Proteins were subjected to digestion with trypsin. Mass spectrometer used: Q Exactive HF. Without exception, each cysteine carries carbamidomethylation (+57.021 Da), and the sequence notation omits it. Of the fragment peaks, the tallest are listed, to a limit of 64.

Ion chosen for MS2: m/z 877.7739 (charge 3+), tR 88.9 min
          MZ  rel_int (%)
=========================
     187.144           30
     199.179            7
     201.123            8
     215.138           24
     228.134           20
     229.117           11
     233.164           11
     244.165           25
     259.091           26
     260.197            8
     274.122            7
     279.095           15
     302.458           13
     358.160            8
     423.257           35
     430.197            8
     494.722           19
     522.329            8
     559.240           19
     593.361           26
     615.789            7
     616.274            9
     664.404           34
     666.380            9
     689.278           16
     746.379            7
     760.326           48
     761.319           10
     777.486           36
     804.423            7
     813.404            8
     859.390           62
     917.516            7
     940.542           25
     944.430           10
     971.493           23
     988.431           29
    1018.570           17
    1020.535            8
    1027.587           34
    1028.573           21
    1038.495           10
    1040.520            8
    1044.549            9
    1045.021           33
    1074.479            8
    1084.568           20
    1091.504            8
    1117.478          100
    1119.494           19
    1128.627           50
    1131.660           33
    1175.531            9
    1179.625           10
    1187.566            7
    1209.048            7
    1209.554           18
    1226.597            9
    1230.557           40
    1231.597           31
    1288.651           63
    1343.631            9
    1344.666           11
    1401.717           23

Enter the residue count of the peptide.
Number of residues: 23.

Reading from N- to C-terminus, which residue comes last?
Lysine, i.e. K.

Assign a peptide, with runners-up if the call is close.
SHTYEAAVEEILCTSYLAAVYLK (confident)

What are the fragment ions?
ion	m/z
internal VE-CO	201.123
internal VE	229.117
internal EE	259.091
y2	260.197
internal LC	274.122
internal VEE	358.160
y3	423.257
b8²⁺	430.197
b9²⁺	494.722
y4	522.329
b10²⁺	559.240
y5	593.361
b11²⁺	615.789
y6	664.404
b6	689.278
b7	760.326
y7	777.486
b8	859.390
y8	940.542
b9	988.431
y9	1027.587
b10	1117.478
y10	1128.627
b11	1230.557
y11	1288.651
b12	1343.631

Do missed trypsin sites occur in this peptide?
No missed sites.

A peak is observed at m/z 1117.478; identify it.
m/z 1117.478 corresponds to b10, i.e. the first 10 residues (SHTYEAAVEE), charge 1+.